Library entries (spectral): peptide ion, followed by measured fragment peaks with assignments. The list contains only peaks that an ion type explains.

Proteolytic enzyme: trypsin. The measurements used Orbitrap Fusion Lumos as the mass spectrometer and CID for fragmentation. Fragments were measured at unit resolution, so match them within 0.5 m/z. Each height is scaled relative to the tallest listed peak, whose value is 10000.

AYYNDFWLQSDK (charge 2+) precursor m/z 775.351
349.1  1122 = y3
477.1  1395 = y4
573.2  684 = y5-NH3
590.2  1853 = y5
609.9  1001 = b5-NH3
757.2  10000 = b6-NH3
758.2  5000 = b6-NH3 iso1
766.2  1611 = parent-H2O(2+)
923.3  1076 = y7
924.4  633 = y7 iso1
960.1  1003 = b7
1021.3  617 = y8-NH3
1038.4  1278 = y8
1152.4  1357 = y9
1315.6  1028 = y10
1403.5  673 = b11
Confidence: very high

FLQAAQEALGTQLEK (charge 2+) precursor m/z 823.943
389.2  1536 = y3 or b3
432.2  1155 = a4
517.2  2086 = y4
531.1  1422 = b5
618.1  3279 = y5
619.0  1060 = y5 iso1
675.1  10000 = y6
693.7  3474 = y13(2+)
788.2  5723 = b7 or y7
814.7  4761 = parent-H2O(2+)
859.3  5850 = y8 or b8
972.4  6567 = b9
988.4  3491 = y9
1116.5  3611 = y10
1130.4  1187 = b11
1187.5  2482 = y11
1258.6  3093 = y12
1371.6  1092 = b13
Confidence: very high